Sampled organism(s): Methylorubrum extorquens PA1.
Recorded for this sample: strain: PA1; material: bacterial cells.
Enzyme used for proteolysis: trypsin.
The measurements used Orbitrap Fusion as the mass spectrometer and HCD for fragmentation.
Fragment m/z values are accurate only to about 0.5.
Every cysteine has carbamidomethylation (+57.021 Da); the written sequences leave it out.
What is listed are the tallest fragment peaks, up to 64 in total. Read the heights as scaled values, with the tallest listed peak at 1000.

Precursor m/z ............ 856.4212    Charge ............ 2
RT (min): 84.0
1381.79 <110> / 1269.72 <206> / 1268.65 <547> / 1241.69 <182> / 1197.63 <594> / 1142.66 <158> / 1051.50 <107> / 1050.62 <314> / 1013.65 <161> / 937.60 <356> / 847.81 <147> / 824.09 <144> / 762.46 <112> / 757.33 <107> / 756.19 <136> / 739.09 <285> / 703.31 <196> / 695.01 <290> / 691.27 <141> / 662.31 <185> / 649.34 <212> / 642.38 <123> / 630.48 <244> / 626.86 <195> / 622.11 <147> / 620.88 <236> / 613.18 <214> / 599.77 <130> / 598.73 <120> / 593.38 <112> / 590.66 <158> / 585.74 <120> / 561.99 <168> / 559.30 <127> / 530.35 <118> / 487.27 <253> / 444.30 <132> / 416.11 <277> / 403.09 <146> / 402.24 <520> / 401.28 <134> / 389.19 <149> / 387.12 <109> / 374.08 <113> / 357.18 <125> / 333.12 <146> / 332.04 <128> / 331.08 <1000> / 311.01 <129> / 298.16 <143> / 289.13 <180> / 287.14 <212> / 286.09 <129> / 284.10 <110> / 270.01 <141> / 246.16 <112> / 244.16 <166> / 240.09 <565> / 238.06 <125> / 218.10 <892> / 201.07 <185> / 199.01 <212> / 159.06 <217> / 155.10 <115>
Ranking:
#1 GCLIAFLCQSQTWK (prob. 0.99)
Modified residues: only the fixed ones
Calculated monoisotopic mass: 1710.8222 Da
Matched intensity: 38%
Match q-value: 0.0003
Assigned peaks:
1381.79 <110> <y11> / 1269.72 <206> <y10 M+1> / 1268.65 <547> <y10> / 1241.69 <182> <unassigned> / 1197.63 <594> <y9> / 1142.66 <158> <unassigned> / 1051.50 <107> <y8 M+1> / 1050.62 <314> <y8> / 1013.65 <161> <unassigned> / 937.60 <356> <y7> / 847.81 <147> <unassigned> / 824.09 <144> <unassigned> / 762.46 <112> <unassigned> / 757.33 <107> <unassigned> / 756.19 <136> <unassigned> / 739.09 <285> <unassigned> / 703.31 <196> <unassigned> / 695.01 <290> <unassigned> / 691.27 <141> <unassigned> / 662.31 <185> <b6> / 649.34 <212> <y5> / 642.38 <123> <unassigned> / 630.48 <244> <unassigned> / 626.86 <195> <unassigned> / 622.11 <147> <unassigned> / 620.88 <236> <unassigned> / 613.18 <214> <unassigned> / 599.77 <130> <unassigned> / 598.73 <120> <unassigned> / 593.38 <112> <unassigned> / 590.66 <158> <unassigned> / 585.74 <120> <unassigned> / 561.99 <168> <unassigned> / 559.30 <127> <unassigned> / 530.35 <118> <unassigned> / 487.27 <253> <a5> / 444.30 <132> <b4> / 416.11 <277> <unassigned> / 403.09 <146> <unassigned> / 402.24 <520> <unassigned> / 401.28 <134> <unassigned> / 389.19 <149> <unassigned> / 387.12 <109> <unassigned> / 374.08 <113> <unassigned> / 357.18 <125> <unassigned> / 333.12 <146> <y2> / 332.04 <128> <unassigned> / 331.08 <1000> <b3> / 311.01 <129> <unassigned> / 298.16 <143> <unassigned> / 289.13 <180> <unassigned> / 287.14 <212> <unassigned> / 286.09 <129> <unassigned> / 284.10 <110> <unassigned> / 270.01 <141> <unassigned> / 246.16 <112> <unassigned> / 244.16 <166> <unassigned> / 240.09 <565> <unassigned> / 238.06 <125> <unassigned> / 218.10 <892> <b2> / 201.07 <185> <unassigned> / 199.01 <212> <unassigned> / 159.06 <217> <W immonium> / 155.10 <115> <unassigned>